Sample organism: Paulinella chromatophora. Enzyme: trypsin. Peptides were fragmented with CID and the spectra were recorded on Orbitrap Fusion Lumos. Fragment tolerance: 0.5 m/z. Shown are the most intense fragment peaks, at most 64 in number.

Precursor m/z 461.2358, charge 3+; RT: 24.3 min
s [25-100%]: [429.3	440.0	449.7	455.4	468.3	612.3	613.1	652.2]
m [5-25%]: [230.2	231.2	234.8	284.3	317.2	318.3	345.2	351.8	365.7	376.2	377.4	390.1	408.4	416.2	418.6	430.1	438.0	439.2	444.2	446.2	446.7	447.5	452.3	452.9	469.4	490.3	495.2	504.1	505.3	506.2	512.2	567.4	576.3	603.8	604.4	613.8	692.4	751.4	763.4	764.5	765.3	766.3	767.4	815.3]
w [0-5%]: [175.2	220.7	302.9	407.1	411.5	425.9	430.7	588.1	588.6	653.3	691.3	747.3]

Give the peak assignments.
175.2 [y1 +R], 345.2 [y3 +GL], 505.3 [y4 +C(+57.02)], 652.2 [y5 +M(+15.99)], 815.3 [y6 +Y], 408.4 [y6²⁺], 468.3 [b2 +(+229.16)-TH], 234.8 [b2²⁺], 567.4 [b3 +V], 284.3 [b3²⁺], 365.7 [b4²⁺ +Y], 439.2 [b5²⁺ +M(+15.99)], 604.4 [b8²⁺ +C(+57.02)GL], 455.4 [precursor-H2O³⁺], 469.4 [b2+i], 653.3 [y5+i]

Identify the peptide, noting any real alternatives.
(+229.16)-THVYM(+15.99)C(+57.02)GLR
Certainty: 0.95

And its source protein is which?
ferredoxin--NADP(+) reductase (petH, B1X5H6), residues 334 to 342 (not unique: other genes encoding it, 1).

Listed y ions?
y1, y3, y4, y5 and y6.

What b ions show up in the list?
b2, b3, b4, b5 and b8.